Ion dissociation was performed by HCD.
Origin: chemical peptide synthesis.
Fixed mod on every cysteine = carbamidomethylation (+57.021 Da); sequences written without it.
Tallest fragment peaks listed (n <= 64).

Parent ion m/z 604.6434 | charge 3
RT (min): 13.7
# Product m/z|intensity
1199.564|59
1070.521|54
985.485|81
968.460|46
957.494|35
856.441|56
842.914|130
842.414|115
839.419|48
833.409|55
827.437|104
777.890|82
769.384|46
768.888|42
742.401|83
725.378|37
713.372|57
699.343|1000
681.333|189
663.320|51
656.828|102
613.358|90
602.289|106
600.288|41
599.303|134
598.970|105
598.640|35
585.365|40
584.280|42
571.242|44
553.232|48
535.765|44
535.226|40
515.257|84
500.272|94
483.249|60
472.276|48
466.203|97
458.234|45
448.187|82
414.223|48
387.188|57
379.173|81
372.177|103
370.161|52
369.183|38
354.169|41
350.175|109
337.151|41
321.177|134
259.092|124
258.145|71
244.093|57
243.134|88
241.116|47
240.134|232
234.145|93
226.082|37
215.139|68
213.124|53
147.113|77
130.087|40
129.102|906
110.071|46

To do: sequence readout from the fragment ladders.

The precursor at m/z 604.6434 with charge 3+ has a neutral mass of 1810.908 Da.

y series from the C-terminal end, starting value H2O + H+ (19.018):
y1 147.113: +128.095 = K
y2 234.145: +87.032 = S
y3 321.177: +87.032 = S
y4 458.234: +137.057 = H
y5 515.257: +57.023 = G
y6 602.289: +87.032 = S
y7 699.343: +97.054 = P
y8 827.437: +128.094 = K
y10 1070.521: +243.084 = a gap that fits D + Q, or E + N, or G + W (order open)
y11 1199.564: +129.043 = E
From the last y ion up to MH+: 612.35 = a gap, not read here

For the b series, read from the N-terminus and start from a proton (1.007):
b2 258.145: +257.138 = a gap that fits E + K, or R + T (order open)
b3 387.188: +129.043 = E
b4 500.272: +113.084 = L/I
b5 613.358: +113.086 = L/I
b6 742.401: +129.043 = E
b7 856.441: +114.040 = N
b8 985.485: +129.044 = E

Sequence with mass gaps: [gap 257.138]ELLENEKPSGHSSK. Read L as L or I.

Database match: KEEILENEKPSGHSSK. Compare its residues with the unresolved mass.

Gap 257.138 -> KE (257.138)
The whole peptide comes to 1810.906 Da, against 1810.908 measured.

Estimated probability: 99%
Annotated peaks:
110.071 → H immonium
129.102 → y1-H2O
130.087 → y1-NH3
147.113 → y1
215.139 → internal EI-CO
226.082 → internal EN-H2O
234.145 → y2
240.134 → b2-H2O
241.116 → b2-NH3
243.134 → internal EI
244.093 → internal EN
258.145 → b2
259.092 → internal EE
321.177 → y3
350.175 → y7 2+
370.161 → b3-NH3
372.177 → internal EEI
379.173 → internal PSGH
387.188 → b3
414.223 → y8 2+
458.234 → y4
466.203 → internal PSGHS
472.276 → a4
483.249 → b4-NH3
500.272 → b4
515.257 → y5
535.765 → y10 2+
584.280 → y6-H2O
585.365 → a5
598.640 → precursor-H2O 3+
598.970 → precursor-NH3 3+
599.303 → precursor-NH3 3+ iso1
600.288 → y11 2+
602.289 → y6
613.358 → b5
656.828 → y12 2+
681.333 → y7-H2O
699.343 → y7
713.372 → y13 2+
725.378 → b6-NH3
742.401 → b6
768.888 → y14-H2O 2+
769.384 → y14-NH3 2+
777.890 → y14 2+
827.437 → y8
833.409 → b15 2+
839.419 → b7-NH3
842.414 → y15 2+
842.914 → y15 2+ iso1
856.441 → b7
957.494 → a8
968.460 → b8-NH3
985.485 → b8
1070.521 → y10
1199.564 → y11